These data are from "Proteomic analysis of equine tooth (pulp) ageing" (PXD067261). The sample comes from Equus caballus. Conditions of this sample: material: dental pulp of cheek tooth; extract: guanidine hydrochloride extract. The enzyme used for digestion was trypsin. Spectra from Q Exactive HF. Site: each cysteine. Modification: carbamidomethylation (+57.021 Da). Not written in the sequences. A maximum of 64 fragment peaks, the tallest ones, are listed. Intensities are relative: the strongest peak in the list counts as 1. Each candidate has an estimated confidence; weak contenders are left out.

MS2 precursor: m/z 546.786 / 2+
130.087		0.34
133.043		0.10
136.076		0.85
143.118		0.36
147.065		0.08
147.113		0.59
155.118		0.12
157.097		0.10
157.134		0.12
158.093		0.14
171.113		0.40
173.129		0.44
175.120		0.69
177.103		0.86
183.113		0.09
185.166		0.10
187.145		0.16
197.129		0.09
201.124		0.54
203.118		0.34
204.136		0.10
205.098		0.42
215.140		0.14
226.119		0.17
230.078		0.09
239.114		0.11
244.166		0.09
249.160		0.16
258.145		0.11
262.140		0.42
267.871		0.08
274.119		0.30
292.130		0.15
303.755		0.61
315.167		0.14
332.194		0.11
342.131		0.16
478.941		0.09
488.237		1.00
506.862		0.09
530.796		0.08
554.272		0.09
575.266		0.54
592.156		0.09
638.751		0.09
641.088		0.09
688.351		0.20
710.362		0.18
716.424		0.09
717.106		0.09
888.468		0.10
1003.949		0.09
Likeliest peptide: GFSLLSPEDK - 99%
Modifications: none; Chemical formula: C49H77N11O17; Calculated mass: 1091.5499 Da; Bond coverage: 7 of 9; Protein: Poly [ADP-ribose] polymerase (PARP1, A0A3Q2HCI1); Species: Equus caballus; Precursor neutral mass: 1091.557 Da
Marked peaks:
- y1-NH3, 130.09
- y1, 147.11
- a2, 177.10
- b2, 205.10
- y2, 262.14
- b3-H2O, 274.12
- b3, 292.13
- int(PED), 342.13
- y4, 488.24
- y5, 575.27
- y6, 688.35
- y8, 888.47